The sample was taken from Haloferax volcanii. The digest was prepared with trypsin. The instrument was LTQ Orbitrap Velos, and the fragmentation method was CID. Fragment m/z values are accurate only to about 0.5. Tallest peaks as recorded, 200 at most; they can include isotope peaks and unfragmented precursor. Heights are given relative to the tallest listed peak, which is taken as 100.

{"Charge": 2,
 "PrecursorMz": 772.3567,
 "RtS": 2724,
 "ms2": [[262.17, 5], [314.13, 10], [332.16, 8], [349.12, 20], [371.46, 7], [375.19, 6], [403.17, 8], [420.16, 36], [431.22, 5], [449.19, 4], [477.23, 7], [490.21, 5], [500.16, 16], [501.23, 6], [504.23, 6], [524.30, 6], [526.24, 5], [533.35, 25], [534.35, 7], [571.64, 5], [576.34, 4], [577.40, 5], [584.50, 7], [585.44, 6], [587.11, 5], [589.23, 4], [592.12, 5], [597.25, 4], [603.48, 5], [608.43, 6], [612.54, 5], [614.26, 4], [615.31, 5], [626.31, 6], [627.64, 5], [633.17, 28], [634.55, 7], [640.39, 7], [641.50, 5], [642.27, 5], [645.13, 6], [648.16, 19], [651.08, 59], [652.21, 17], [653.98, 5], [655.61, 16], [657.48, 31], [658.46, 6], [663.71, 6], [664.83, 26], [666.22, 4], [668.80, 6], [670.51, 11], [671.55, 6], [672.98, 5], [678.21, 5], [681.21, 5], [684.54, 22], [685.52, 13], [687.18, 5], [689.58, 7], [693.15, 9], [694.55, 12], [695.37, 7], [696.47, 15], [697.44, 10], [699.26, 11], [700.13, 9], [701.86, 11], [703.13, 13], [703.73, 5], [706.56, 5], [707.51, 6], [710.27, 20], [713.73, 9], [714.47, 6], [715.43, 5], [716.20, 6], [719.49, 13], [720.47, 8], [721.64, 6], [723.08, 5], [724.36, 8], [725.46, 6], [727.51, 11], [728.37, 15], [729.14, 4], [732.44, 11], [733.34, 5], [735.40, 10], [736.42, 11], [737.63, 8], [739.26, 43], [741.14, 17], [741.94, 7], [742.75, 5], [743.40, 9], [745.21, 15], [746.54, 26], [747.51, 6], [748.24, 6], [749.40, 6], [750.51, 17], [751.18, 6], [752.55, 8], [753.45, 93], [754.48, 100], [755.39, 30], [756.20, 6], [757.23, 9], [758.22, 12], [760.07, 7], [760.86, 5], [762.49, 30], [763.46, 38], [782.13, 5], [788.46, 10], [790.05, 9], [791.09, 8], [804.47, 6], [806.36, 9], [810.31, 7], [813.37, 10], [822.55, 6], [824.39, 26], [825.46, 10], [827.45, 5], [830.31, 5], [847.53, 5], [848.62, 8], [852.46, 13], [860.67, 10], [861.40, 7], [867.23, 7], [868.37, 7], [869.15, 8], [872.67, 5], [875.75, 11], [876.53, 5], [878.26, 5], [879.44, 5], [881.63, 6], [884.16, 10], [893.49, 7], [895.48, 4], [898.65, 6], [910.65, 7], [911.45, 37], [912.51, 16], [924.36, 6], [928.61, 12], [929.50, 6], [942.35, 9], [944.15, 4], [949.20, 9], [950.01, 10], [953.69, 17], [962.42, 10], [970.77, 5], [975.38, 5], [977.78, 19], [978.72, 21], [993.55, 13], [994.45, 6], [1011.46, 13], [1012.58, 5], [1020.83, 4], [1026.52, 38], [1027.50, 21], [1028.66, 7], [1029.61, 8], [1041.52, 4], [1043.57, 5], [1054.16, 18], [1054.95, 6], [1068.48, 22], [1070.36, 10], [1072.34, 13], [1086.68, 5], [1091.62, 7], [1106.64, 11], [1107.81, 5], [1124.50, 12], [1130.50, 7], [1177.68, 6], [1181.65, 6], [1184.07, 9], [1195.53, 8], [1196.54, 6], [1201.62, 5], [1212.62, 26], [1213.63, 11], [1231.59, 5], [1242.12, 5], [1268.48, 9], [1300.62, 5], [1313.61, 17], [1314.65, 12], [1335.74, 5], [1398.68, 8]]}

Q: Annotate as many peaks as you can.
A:
* 262.17 = y2+
* 314.13 = b3-H2O+
* 349.12 = y3+
* 420.16 = y4+
* 490.21 = a4+
* 500.16 = b4-H2O+
* 501.23 = b4-H2O+ isotope
* 533.35 = y5+
* 534.35 = y5+ isotope
* 615.31 = b5-H2O+
* 633.17 = b5+
* 657.48 = y12++
* 696.47 = y6+
* 735.40 = y7-H2O+
* 753.45 = y7+
* 763.46 = p-H2O++
* 824.39 = y8+
* 825.46 = y8+ isotope
* 830.31 = b8-H2O+
* 893.49 = y9-H2O+
* 911.45 = y9+
* 912.51 = y9+ isotope
* 1011.46 = b9+
* 1012.58 = b9+ isotope
* 1026.52 = y10+
* 1027.50 = y10+ isotope
* 1124.50 = b10+
* 1212.62 = y11+
* 1213.63 = y11+ isotope
* 1313.61 = y12+
* 1314.65 = y12+ isotope

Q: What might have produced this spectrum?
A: TETWDSAGYIASSR
Match confidence: 0.99